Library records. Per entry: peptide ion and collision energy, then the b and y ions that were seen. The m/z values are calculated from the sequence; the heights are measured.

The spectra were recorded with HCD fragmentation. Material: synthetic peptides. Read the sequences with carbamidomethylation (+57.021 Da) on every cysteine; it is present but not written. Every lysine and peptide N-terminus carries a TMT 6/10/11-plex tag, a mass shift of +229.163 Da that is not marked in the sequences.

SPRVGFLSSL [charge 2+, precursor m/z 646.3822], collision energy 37
219.134,1.000 "y2"
580.835,0.850 "b9^2"
317.202,0.840 "b1"
537.319,0.760 "b8^2"
975.562,0.480 "y9"
493.803,0.470 "b7^2"
132.102,0.430 "y1"
437.261,0.420 "b6^2"
306.166,0.240 "y3"
363.727,0.130 "b5^2"
986.598,0.130 "b7"
873.514,0.100 "b6"
570.356,0.080 "b3"
1073.630,0.080 "b8"
722.408,0.040 "y7"
1160.662,0.040 "b9"
419.250,0.030 "y4"
726.446,0.030 "b5"

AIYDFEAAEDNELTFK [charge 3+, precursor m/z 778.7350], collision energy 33
624.392,1.000 "y3"
692.382,0.790 "b4"
523.344,0.720 "y2"
968.493,0.650 "b6"
376.276,0.600 "y1"
737.476,0.490 "y4"
1039.530,0.470 "b7"
839.450,0.440 "b5"
1110.567,0.250 "b8"
414.291,0.150 "b2"
577.355,0.140 "b3"
1239.609,0.120 "b9"
980.561,0.100 "y6"
866.518,0.080 "y5"
1095.588,0.080 "y7"
301.207,0.070 "b1"
1354.636,0.070 "b10"
1224.631,0.030 "y8"

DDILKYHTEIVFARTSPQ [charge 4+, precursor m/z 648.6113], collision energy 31
525.292,1.000 "b9^3"
562.987,0.570 "b10^3"
806.416,0.550 "y7"
603.860,0.430 "b6^2"
905.484,0.380 "y8"
672.390,0.300 "b7^2"
482.278,0.290 "b8^3"
522.329,0.270 "b5^2"
244.129,0.230 "y2"
659.347,0.200 "y6"
783.439,0.200 "b16^3"
596.010,0.190 "b11^3"
787.435,0.160 "b9^2"
1018.568,0.160 "y9"
448.596,0.150 "b7^3"
147.076,0.140 "y1"
1147.611,0.100 "y10"
460.224,0.090 "b2"
843.977,0.080 "b10^2"
588.310,0.070 "y5"
686.392,0.060 "b4"
1248.658,0.050 "y11"
722.914,0.040 "b8^2"
893.511,0.040 "b11^2"
331.161,0.030 "y3"
573.308,0.030 "b3"
345.197,0.020 "b1"
403.711,0.020 "y7^2"
453.246,0.020 "y8^2"
645.033,0.020 "b12^3"
711.407,0.020 "y16^3"
720.745,0.010 "b14^3"

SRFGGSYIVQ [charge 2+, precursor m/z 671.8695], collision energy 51
147.076,1.000 "y1"
821.447,0.318 "b6"
411.227,0.284 "b6^2"
317.202,0.216 "b1"
473.303,0.193 "b2"
246.145,0.125 "y2"
734.415,0.125 "b5"
367.711,0.114 "b5^2"
984.510,0.114 "b7"
492.759,0.068 "b7^2"
677.393,0.045 "b4"
620.372,0.011 "b3"

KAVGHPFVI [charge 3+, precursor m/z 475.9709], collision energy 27
476.311,1.000 "b5^2"
475.292,0.070 "y4"
598.371,0.070 "b7^2"
231.170,0.030 "y2"
407.781,0.030 "b4^2"
647.905,0.020 "b8^2"
132.102,0.010 "y1"
524.837,0.010 "b6^2"

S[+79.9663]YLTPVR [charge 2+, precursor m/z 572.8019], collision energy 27
371.240,1.000 "y3"
175.119,0.800 "y1"
472.288,0.650 "y4"
397.169,0.470 "b1"
673.316,0.450 "b3"
748.435,0.360 "y6"
585.372,0.150 "y5"
970.485,0.150 "b6"
774.364,0.120 "b4"
560.232,0.060 "b2"
274.187,0.020 "y2"

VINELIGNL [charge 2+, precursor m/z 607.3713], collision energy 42
685.408,1.000 "b4"
556.366,0.310 "b3"
798.492,0.310 "b5"
329.239,0.290 "b1"
442.323,0.200 "b2"
246.145,0.040 "y2"
132.102,0.030 "y1"
911.576,0.020 "b6"
968.598,0.020 "b7"
303.166,0.010 "y3"

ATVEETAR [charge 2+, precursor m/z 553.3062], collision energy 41
175.119,1.000 "y1"
630.366,0.600 "b4"
759.409,0.520 "b5"
501.323,0.430 "b3"
301.207,0.320 "b1"
402.255,0.320 "b2"
347.204,0.290 "y3"
476.246,0.260 "y4"
860.456,0.200 "b6"
805.405,0.130 "y7"
246.156,0.100 "y2"